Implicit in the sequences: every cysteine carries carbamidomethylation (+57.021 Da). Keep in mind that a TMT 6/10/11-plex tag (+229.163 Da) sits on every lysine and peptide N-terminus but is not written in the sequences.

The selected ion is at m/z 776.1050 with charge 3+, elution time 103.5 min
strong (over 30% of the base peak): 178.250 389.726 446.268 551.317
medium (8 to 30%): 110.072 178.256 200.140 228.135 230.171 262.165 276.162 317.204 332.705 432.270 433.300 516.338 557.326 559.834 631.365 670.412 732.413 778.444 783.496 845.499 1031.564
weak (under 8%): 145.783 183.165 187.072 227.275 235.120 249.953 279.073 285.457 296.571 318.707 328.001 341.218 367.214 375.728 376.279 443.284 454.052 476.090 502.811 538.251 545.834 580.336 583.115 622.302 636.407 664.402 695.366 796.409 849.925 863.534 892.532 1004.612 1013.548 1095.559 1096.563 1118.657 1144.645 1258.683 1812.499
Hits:
* SPHLNLLNLGELTDM(ox)GK | 99%
Modifications: oxidation on M15 | Error: +7.0 ppm | Intensity explained: 68% | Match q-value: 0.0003 | Protein's organism: Desulfitobacterium hafniense | Order not shown by the fragments: P2-H3, G10-L12
Identified fragments:
110.07  Imm-H
187.07  internal GE
200.14  internal LN-CO
228.14  internal LN
230.17  whole tag
235.12  internal PH
276.16  b3^2
317.20  b1
332.71  b4^2
341.22  internal LNL
376.28  y1
389.73  b5^2
433.30  y2
446.27  b6^2
502.81  b7^2
516.34  y3-CH4SO
551.32  b3
559.83  b8^2
580.34  y3
631.37  y4-CH4SO
636.41  a4
664.40  b4
695.37  y4
732.41  y5-CH4SO
778.44  b5
796.41  y5
845.50  y6-CH4SO
1004.61  b7
1031.56  y8-CH4SO
1095.56  y8
1096.56  y8+i
1118.66  b8
1144.65  y9-CH4SO
1258.68  y10-CH4SO

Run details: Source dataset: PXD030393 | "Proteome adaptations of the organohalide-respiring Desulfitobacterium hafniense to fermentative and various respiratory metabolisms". The biological material was derived from Desulfitobacterium hafniense DCB-2. Experimental condition: strain: DCB-2; material: cells; extract: OFF-Gel peptide fraction; fraction: 05. The peptides result from digestion with trypsin. Setup: Orbitrap Fusion Lumos, HCD.